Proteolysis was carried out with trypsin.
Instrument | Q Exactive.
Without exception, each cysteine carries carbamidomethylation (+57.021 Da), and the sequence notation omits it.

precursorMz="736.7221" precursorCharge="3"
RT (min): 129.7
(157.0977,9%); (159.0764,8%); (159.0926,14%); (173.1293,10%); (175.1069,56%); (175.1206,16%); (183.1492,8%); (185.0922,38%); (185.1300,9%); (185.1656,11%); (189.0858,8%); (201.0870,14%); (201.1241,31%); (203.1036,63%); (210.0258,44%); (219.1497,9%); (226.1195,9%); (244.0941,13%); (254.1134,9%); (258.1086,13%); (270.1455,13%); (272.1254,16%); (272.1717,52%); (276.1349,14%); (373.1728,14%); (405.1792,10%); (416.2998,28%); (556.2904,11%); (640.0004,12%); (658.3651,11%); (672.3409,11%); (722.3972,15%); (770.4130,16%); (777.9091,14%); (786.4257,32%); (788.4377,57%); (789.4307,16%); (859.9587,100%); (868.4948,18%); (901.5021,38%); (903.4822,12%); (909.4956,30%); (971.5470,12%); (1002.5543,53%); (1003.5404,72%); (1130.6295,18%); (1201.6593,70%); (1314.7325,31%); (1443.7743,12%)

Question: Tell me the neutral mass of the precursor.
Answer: Take the m/z, subtract 1.00728, multiply what remains by 3, and you get 2207.144 Da.

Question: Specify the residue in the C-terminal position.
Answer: That is lysine (K).

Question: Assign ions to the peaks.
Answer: 416.2998 [y3 +LRK]; 788.4377 [y6 +QED]; 901.5021 [y7 +I]; 1002.5543 [y8 +T]; 1130.6295 [y9 +Q]; 1201.6593 [y10 +A]; 1314.7325 [y11 +L]; 1443.7743 [y12 +E]; 722.3972 [y12²⁺]; 786.4257 [y13²⁺ +Q]; 859.9587 [y14²⁺ +F]; 909.4956 [y15²⁺ +V]; 1003.5404 [y17²⁺ +ST]; 203.1036 [b2 +TT]; 770.4130 [y6-H2O]; 777.9091 [y13-NH3²⁺]; 185.0922 [b2-H2O]; 272.1254 [b3-H2O]; 373.1728 [b4-H2O]; 175.1069 [a2]; 173.1293 [internal TV-CO]; 185.1300 [internal LA]; 189.0858 [internal TS]; 201.1241 [internal TV]; 258.1086 [internal QE]; 276.1349 [internal FQ]; 405.1792 [internal FQE]

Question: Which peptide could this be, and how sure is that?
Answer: TTSTVFQELAQTIQEDLRK 99%

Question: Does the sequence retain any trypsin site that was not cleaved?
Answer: 1 (after R18).

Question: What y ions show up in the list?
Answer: y3, y6, y7, y8, y9, y10, y11, y12, y13, y14, y15 and y17.